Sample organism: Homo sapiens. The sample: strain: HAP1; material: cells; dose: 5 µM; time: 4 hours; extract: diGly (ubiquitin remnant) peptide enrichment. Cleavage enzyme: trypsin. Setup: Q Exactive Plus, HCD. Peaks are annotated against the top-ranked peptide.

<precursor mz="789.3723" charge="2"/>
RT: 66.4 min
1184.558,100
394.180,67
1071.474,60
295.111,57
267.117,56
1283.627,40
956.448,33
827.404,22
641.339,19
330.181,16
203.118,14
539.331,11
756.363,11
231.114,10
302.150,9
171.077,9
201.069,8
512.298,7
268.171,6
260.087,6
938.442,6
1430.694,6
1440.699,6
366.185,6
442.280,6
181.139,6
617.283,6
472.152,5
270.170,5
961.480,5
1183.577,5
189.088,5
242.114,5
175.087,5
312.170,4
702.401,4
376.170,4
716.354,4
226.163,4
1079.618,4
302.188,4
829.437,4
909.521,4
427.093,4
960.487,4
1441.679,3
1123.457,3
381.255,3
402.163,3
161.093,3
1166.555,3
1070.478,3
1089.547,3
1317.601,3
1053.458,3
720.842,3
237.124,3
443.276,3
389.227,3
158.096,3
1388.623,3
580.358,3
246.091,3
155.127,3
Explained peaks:
y1 181.139
b2-CH4SO 231.114
a2 267.117
y2 268.171
b2 295.111
b3-CH4SO 330.181
a3 366.185
b3-H2O 376.170
y3 381.255
b3 394.180
y4 512.298
y5 641.339
y6 756.363
y7 827.404
y8-H2O 938.442
y8 956.448
y9-H2O 1053.458
y9 1071.474
y10-H2O 1166.555
y10 1184.558
y11 1283.627
y12 1430.694
Candidates: {"M[Oxidation]FVLDEADEMLSR[Label:13C(6)]": "firm, 99%"}
Elemental formula: C60[13C]6H106N16O24S2 | Precursor mass error: +5.8 ppm | Share of listed intensity explained: 74% | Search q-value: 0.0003